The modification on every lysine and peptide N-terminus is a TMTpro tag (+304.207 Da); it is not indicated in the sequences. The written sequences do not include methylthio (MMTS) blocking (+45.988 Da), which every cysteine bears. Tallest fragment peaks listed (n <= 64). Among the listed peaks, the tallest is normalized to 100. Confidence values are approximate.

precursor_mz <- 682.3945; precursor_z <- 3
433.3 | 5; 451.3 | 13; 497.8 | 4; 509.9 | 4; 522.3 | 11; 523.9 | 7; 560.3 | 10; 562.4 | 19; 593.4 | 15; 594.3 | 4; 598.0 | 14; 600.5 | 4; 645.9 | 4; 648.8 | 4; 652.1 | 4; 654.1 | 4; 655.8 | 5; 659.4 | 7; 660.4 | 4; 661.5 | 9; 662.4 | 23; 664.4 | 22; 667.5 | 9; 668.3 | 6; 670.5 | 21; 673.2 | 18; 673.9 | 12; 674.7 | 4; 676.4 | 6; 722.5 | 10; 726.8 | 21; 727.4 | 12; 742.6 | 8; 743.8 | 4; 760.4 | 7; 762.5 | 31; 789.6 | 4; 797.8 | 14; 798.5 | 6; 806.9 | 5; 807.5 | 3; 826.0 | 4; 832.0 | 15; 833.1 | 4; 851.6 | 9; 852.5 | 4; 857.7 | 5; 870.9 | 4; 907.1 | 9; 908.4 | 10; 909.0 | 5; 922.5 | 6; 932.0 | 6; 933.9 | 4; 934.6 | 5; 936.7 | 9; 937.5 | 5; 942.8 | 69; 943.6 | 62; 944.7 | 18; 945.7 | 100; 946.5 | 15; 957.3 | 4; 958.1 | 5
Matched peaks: 451.3: y1 +K, 522.3: y2 +A, 593.4: y3 +A, 722.5: y4 +E, 851.6: y5 +E, 922.5: y6 +A, 742.6: y8++ +KE, 562.4: b2 +QE, 598.0: b5++ +KEA, 662.4: b6++ +E, 726.8: b7++ +E, 762.5: b8++ +A, 594.3: y3 isotope, 852.5: y5 isotope
ID: QEKEAEEAAK
Est. probability: 99%
Other possibilities: none found
Error: -0.3 ppm
Matched intensity: 24%
Bonds covered: 7 of 9
Protein: Macoilin (MACO1, Q8N5G2)
Taxon: Homo sapiens
Precursor neutral mass: 2044.162 Da
Residues the ladder does not order: Q1-E2, K3-E4

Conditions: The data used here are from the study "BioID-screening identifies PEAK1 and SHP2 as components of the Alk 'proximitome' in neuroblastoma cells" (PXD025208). Sample origin: Homo sapiens. Sample conditions: strain: neuroblastoma cell line expressing inducible ALK-BirA*; material: cells; extract: streptavidin pull-down of biotinylated proteins. Proteolysis: trypsin. Acquired on Orbitrap Fusion Lumos with CID. Fragment tolerance: 0.5 m/z.